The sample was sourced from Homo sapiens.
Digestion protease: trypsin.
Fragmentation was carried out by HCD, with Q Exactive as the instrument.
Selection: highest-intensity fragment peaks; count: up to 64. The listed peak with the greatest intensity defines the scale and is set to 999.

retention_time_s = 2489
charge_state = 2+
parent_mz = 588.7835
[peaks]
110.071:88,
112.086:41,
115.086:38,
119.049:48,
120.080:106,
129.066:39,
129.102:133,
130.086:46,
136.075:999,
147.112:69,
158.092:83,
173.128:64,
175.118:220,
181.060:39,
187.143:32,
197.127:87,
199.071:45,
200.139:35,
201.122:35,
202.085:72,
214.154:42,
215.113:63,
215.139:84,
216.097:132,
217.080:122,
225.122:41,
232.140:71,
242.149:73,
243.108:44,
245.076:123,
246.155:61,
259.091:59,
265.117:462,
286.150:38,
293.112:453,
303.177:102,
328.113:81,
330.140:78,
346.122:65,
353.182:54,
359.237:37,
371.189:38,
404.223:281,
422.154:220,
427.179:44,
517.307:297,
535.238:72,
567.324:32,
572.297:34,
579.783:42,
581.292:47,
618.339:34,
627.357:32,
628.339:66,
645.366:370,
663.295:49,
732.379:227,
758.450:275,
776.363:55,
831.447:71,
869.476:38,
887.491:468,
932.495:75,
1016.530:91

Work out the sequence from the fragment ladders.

Taking the precursor at m/z 588.7835 with its charge of 2+, we get a neutral mass of 1175.552 Da.

Series: y; read from: C-terminus; start: water plus a proton (19.018):
y1 175.118: +156.100 = R
y2 246.155: +71.037 = A
y3 359.237: +113.082 = L/I
y5 618.339: +259.102 = possibly C(+57.02) + V, or M + Q (order not shown)
y6 732.379: +114.040 = N
y7 831.447: +99.068 = V
y8 932.495: +101.048 = T
Step from the last y ion to MH+: 244.06 = possibly D + E (order not shown)

b series, reading in from the N-terminus, initial value a proton (1.007):
b2 245.076: +244.069 = possibly D + E, or M(+15.99) + P (order not shown)
b3 346.122: +101.046 = T

Result: (244.069 Da)TVN(259.102 Da)LAR, incomplete where a mass is shown. Leu and Ile weigh the same, so both are written L.

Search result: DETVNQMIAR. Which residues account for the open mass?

244.069 = DE (calculated 244.070)
259.102 = QM (calculated 259.099)
Peptide mass: 1175.560 Da (calculated).

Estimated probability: 99%
Fragment ions: 112.086 is R-NH3 immonium, 158.092 is y(1)-NH3, 175.118 is y(1), 217.080 is a(2), 245.076 is b(2), 246.155 is y(2), 328.113 is b(3)-H2O, 346.122 is b(3), 359.237 is y(3), 427.179 is b(4)-H2O, 579.783 is p-H2O^2, 618.339 is y(5), 732.379 is y(6), 831.447 is y(7), 932.495 is y(8)